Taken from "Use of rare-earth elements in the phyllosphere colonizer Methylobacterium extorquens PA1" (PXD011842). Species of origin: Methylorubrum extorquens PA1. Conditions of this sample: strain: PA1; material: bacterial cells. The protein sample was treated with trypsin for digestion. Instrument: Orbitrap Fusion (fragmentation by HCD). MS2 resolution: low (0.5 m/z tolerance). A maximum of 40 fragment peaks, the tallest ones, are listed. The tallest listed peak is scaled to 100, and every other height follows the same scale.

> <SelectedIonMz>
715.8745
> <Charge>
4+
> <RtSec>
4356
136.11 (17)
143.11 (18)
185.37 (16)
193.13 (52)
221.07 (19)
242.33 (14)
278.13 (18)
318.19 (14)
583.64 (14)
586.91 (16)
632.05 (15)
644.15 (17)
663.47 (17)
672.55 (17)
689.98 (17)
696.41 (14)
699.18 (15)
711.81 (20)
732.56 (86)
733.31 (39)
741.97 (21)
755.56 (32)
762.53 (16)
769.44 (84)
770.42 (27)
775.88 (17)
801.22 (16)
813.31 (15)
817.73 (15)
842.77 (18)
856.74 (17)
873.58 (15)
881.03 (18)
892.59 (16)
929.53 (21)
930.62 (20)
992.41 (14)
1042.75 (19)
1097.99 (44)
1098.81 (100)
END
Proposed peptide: GYGFIQPDTGGKDVFVHISAVQQAGLR (prob. 90%)
Modifications: none | Elemental formula: C129H198N36O38 | Calculated mass: 2859.4668 Da | Precursor error: +0.7 ppm | Protein's organism: Methylorubrum extorquens | Precursor neutral mass: 2859.469 Da
Fragment annotation: y21^3+ at 732.56, a2 at 193.13, y21^2+ at 1097.99, y9 at 929.53, parent-H2O^4+ at 711.81, y10 at 1042.75, b2 at 221.07, y8 at 842.77, b3 at 278.13, y25^3+ at 881.03, Y immonium at 136.11, y6 at 672.55, y19^2+ at 992.41